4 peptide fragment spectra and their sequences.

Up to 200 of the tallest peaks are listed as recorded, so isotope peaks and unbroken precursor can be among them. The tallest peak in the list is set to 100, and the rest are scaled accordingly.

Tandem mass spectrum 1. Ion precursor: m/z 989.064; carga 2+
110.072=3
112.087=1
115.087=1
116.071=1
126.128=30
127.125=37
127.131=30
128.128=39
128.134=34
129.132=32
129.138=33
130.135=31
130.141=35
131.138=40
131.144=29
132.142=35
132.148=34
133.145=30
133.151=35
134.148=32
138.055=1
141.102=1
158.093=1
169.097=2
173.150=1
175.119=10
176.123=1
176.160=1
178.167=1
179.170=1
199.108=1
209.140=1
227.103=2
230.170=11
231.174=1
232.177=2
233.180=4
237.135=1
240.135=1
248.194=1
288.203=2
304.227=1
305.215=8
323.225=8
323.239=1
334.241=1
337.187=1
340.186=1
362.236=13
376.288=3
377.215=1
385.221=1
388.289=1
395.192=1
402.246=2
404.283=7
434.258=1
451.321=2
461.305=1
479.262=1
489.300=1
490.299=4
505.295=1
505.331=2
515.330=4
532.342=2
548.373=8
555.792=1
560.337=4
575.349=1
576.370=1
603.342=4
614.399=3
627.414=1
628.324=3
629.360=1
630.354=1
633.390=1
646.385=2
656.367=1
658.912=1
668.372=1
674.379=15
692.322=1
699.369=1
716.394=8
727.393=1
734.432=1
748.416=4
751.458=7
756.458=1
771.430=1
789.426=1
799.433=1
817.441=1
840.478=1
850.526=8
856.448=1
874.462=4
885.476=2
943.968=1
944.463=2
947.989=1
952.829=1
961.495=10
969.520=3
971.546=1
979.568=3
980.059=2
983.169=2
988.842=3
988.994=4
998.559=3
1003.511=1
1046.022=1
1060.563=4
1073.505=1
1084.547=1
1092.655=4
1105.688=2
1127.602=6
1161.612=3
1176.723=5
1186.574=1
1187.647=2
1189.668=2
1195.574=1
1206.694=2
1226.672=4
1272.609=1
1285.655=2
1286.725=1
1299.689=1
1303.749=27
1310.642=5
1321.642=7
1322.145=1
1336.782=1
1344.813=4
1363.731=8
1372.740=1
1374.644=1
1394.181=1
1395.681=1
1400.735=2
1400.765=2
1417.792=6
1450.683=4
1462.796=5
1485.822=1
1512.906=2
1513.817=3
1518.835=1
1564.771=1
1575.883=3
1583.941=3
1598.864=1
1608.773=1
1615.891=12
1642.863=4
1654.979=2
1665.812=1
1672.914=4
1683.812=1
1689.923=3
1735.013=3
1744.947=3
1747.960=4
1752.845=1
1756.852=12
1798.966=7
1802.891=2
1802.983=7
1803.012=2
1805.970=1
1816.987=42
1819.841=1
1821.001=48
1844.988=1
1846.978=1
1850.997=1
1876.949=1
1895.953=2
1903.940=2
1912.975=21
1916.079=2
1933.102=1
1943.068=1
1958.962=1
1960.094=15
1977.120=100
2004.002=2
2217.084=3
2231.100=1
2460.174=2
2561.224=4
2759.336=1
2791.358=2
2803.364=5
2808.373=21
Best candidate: (tmtpro)-GPTNPNLEVHVLNLR (secure, 99%)
Fragment ions: 110.07 is immonium H, 112.09 is immonium R-NH3, 126.13 is tag reporter, 127.13 is tag reporter, 127.13 is tag reporter, 128.13 is tag reporter, 128.13 is tag reporter, 129.13 is tag reporter, 129.14 is tag reporter, 130.14 is tag reporter, 130.14 is tag reporter, 131.14 is tag reporter, 131.14 is tag reporter, 132.14 is tag reporter, 132.15 is tag reporter, 133.15 is tag reporter, 133.15 is tag reporter, 134.15 is tag reporter, 158.09 is y1-NH3, 175.12 is y1, 176.12 is y1 13C, 288.20 is y2, 305.22 is tag ion, 334.24 is a1, 362.24 is b1, 385.22 is y3-NH3, 402.25 is y3, 479.26 is internal-LEVH, 515.33 is y4, 532.34 is a3, 560.34 is b3, 614.40 is y5, 646.39 is a4, 656.37 is b4-H2O, 674.38 is b4, 734.43 is y6-NH3, 751.46 is y6, 771.43 is b5, 850.53 is y7, 885.48 is b6, 979.57 is y8, 998.56 is b7, 1092.66 is y9, 1127.60 is b8, 1189.67 is y10-NH3, 1206.69 is y10, 1226.67 is b9, 1286.73 is y11-NH3, 1303.75 is y11, 1363.73 is b10, 1400.77 is y12-NH3, 1417.79 is y12, 1462.80 is b11, 1518.84 is y13, 1575.88 is b12, 1598.86 is y14-NH3, 1615.89 is y14, 1689.92 is b13, 1803.01 is b14, 1977.12 is precursor

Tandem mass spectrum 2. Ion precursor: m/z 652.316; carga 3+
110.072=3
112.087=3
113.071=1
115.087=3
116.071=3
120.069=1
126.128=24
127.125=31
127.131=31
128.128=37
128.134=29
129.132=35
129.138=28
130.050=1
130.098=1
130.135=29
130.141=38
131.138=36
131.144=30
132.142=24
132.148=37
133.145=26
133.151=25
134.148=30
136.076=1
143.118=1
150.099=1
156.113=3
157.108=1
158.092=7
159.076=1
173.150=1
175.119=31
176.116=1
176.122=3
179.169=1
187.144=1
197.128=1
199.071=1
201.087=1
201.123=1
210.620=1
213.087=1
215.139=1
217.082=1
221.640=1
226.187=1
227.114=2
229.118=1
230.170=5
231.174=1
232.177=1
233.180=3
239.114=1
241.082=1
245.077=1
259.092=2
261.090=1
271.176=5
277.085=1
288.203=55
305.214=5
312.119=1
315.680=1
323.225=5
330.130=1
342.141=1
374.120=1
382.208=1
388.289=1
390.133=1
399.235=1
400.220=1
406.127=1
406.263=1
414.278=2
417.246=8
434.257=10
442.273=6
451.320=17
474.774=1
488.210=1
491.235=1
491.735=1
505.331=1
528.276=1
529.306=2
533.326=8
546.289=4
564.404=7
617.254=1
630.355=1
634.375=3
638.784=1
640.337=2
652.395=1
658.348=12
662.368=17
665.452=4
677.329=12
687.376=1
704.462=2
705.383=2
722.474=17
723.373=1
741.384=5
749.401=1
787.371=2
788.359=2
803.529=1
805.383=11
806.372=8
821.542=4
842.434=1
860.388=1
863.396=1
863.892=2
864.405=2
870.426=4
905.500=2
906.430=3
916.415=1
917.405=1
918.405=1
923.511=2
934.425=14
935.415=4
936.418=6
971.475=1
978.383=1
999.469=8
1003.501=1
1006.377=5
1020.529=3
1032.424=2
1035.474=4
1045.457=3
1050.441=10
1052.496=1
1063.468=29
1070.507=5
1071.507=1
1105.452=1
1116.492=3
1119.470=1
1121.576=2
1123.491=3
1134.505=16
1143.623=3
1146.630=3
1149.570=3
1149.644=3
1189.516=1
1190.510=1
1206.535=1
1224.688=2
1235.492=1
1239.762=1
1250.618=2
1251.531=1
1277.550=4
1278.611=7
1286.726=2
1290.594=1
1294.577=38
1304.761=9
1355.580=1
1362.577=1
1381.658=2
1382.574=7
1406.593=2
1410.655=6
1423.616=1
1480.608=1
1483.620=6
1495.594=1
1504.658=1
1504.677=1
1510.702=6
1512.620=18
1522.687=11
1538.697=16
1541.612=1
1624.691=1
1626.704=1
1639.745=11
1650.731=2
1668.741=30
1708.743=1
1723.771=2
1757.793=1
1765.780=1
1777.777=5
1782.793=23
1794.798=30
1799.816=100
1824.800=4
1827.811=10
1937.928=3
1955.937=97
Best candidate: (tmtpro)-EVESRDEEMEEIR (secure, 99%)
Fragment ions: 112.09 is immonium R-NH3, 126.13 is tag reporter, 127.13 is tag reporter, 127.13 is tag reporter, 128.13 is tag reporter, 128.13 is tag reporter, 129.13 is tag reporter, 129.14 is tag reporter, 130.14 is tag reporter, 130.14 is tag reporter, 131.14 is tag reporter, 131.14 is tag reporter, 132.14 is tag reporter, 132.15 is tag reporter, 133.15 is tag reporter, 133.15 is tag reporter, 134.15 is tag reporter, 157.11 is y1-H2O, 158.09 is y1-NH3, 175.12 is y1, 176.12 is y1 13C, 271.18 is y2-NH3, 288.20 is y2, 305.21 is tag ion, 374.12 is internal-DEE, 390.13 is internal-EEM, 399.24 is y3-H2O, 400.22 is y3-NH3, 406.26 is a1, 417.25 is y3, 434.26 is b1, 488.21 is internal-ESRD, 505.33 is a2, 528.28 is y4-H2O, 533.33 is b2, 546.29 is y4, 634.38 is a3, 662.37 is b3, 677.33 is y5, 749.40 is b4, 788.36 is y6-H2O, 806.37 is y6, 905.50 is b5, 917.41 is y7-H2O, 918.41 is y7-H2O 13C, 935.42 is y7, 1003.50 is b6-NH3, 1020.53 is b6, 1032.42 is y8-H2O, 1050.44 is y8, 1121.58 is a7, 1149.57 is b7, 1189.52 is y9-NH3, 1190.51 is y9-NH3 13C, 1206.54 is y9, 1250.62 is a8, 1278.61 is b8, 1504.66 is y12-NH3, 1510.70 is a10, 1538.70 is b10

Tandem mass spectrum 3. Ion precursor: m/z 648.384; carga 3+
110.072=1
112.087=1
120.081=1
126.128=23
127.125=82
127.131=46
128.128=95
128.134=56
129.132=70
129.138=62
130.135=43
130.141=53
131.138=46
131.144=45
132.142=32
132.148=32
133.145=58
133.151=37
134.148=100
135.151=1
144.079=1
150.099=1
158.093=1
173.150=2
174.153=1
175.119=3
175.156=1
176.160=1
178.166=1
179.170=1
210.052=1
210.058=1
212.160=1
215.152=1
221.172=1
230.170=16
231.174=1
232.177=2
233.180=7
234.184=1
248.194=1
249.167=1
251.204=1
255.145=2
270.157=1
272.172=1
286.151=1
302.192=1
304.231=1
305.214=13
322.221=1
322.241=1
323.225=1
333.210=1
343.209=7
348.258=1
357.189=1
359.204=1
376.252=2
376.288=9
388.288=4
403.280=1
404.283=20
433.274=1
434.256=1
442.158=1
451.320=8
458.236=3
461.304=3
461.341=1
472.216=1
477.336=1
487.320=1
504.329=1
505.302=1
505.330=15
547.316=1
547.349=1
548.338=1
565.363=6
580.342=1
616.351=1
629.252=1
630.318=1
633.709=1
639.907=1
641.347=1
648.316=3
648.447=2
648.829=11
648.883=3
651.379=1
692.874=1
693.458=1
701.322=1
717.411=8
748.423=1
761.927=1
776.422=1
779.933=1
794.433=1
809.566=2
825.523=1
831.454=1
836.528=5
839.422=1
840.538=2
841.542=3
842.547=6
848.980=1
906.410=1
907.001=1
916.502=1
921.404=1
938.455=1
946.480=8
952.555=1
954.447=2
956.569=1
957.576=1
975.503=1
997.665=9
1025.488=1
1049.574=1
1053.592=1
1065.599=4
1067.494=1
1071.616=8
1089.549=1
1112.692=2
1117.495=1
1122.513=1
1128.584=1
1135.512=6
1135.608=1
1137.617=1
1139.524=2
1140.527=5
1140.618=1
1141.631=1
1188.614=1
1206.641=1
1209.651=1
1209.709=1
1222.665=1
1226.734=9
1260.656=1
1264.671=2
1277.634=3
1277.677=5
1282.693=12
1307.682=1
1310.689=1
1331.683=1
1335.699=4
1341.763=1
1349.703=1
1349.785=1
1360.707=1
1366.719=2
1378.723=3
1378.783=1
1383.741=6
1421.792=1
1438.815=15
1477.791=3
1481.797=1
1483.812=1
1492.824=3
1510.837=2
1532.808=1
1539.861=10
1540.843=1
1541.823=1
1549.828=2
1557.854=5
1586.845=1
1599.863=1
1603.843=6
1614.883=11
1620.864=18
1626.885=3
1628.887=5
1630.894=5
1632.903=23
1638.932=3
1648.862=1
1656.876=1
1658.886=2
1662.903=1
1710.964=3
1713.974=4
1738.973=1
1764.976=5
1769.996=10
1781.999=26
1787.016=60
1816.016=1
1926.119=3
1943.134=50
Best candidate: (tmtpro)-VTPDNDK(tmtpro)NK(tmtpro) (secure, 99%)
Fragment ions: 126.13 is tag reporter, 127.13 is tag reporter, 127.13 is tag reporter, 128.13 is tag reporter, 128.13 is tag reporter, 129.13 is tag reporter, 129.14 is tag reporter, 130.14 is tag reporter, 130.14 is tag reporter, 131.14 is tag reporter, 131.14 is tag reporter, 132.14 is tag reporter, 132.15 is tag reporter, 133.15 is tag reporter, 133.15 is tag reporter, 134.15 is tag reporter, 135.15 is tag reporter, 305.21 is tag ion, 376.29 is a1, 404.28 is b1, 442.16 is internal-PDND, 451.32 is y1, 477.34 is a2, 487.32 is b2-H2O, 505.33 is b2, 547.35 is y2-H2O, 548.34 is y2-NH3, 565.36 is y2, 717.41 is b4, 761.93 is y8-NH3 2+, 776.42 is internal-NDK(tmtpro)N, 831.45 is b5, 946.48 is b6, 997.67 is y3, 1112.69 is y4, 1209.71 is y5-NH3, 1226.73 is y5, 1341.76 is y6, 1378.78 is b7, 1421.79 is y7-NH3, 1438.82 is y7, 1492.82 is b8, 1539.86 is y8, 1943.13 is precursor

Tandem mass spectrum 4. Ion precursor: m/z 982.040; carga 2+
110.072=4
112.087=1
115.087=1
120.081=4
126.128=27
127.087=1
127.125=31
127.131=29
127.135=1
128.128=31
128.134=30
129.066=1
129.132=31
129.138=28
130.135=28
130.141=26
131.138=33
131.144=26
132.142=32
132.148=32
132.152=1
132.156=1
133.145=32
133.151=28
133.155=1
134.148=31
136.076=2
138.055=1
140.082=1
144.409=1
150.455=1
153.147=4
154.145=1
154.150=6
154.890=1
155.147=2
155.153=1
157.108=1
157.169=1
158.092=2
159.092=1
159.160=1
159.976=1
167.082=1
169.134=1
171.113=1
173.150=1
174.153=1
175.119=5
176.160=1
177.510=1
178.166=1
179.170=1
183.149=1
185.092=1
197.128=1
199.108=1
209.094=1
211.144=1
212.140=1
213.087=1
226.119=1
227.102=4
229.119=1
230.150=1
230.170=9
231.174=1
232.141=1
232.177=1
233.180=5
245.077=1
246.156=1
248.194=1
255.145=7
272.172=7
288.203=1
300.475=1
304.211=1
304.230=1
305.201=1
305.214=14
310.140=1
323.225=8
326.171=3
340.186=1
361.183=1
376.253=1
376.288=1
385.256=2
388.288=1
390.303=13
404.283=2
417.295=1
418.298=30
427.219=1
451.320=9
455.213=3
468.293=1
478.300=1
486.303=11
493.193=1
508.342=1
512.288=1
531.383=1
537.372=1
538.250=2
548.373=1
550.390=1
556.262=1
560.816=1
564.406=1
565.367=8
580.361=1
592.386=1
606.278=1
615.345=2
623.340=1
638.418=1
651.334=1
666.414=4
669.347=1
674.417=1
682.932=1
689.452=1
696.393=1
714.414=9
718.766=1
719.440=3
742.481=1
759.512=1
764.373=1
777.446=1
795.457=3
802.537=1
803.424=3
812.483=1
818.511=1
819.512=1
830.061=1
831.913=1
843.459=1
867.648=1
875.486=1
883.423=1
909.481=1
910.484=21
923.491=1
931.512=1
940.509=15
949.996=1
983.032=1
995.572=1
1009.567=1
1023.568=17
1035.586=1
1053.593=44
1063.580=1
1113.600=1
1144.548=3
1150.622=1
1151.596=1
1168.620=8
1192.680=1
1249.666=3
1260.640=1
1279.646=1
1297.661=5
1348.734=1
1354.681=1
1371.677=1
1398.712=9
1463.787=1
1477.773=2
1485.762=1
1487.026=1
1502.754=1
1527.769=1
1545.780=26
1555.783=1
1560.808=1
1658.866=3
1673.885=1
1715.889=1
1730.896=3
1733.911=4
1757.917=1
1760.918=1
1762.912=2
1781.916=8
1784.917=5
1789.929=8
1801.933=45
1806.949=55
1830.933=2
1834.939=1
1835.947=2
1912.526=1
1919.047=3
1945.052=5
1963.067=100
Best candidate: (tmtpro)-IFTEDLPEVETLPR (secure, 99%)
Fragment ions: 112.09 is immonium R-NH3, 120.08 is immonium F, 126.13 is tag reporter, 127.13 is tag reporter, 127.13 is tag reporter, 127.14 is tag reporter, 128.13 is tag reporter, 128.13 is tag reporter, 129.13 is tag reporter, 129.14 is tag reporter, 130.14 is tag reporter, 130.14 is tag reporter, 131.14 is tag reporter, 131.14 is tag reporter, 132.14 is tag reporter, 132.15 is tag reporter, 132.15 is tag reporter, 133.15 is tag reporter, 133.15 is tag reporter, 133.16 is tag reporter, 134.15 is tag reporter, 157.11 is y1-H2O, 158.09 is y1-NH3, 175.12 is y1, 183.15 is internal-LP-CO, 199.11 is internal-PE-CO, 209.09 is internal-PE-H2O, 211.14 is internal-LP, 227.10 is internal-PE, 229.12 is internal-DL, 245.08 is internal-ED, 255.15 is y2-NH3, 272.17 is y2, 305.21 is tag ion, 326.17 is internal-DLP, 340.19 is internal-LPE, 385.26 is y3, 390.30 is a1, 418.30 is b1, 455.21 is internal-EDLP, 468.29 is y4-H2O, 486.30 is y4, 493.19 is internal-FTED, 537.37 is a2, 556.26 is internal-PEVET, 565.37 is b2, 615.35 is y5, 638.42 is a3, 666.41 is b3, 669.35 is internal-PEVETL, 714.41 is y6, 777.45 is b4-H2O, 795.46 is b4, 843.46 is y7, 910.48 is b5, 923.49 is y8-NH3, 940.51 is y8, 995.57 is a6, 1023.57 is b6, 1035.59 is y9-H2O, 1053.59 is y9, 1151.60 is y10-NH3, 1168.62 is y10, 1249.67 is b8, 1279.65 is y11-H2O, 1297.66 is y11, 1348.73 is b9, 1398.71 is y12, 1477.77 is b10, 1527.77 is y13-H2O, 1545.78 is y13, 1560.81 is b11-H2O, 1673.89 is b12-H2O, 1963.07 is precursor

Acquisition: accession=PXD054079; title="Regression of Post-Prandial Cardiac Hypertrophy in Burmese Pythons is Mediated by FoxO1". The sample was taken from Python bivittatus. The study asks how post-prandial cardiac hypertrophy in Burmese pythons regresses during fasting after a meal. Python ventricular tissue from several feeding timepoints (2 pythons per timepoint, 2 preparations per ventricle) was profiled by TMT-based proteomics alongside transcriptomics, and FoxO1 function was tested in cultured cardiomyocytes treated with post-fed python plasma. Enzyme used for proteolysis: trypsin. Instrument used: Q Exactive HF-X. Fragments with a clear isotope pattern were recalculated as singly charged ions.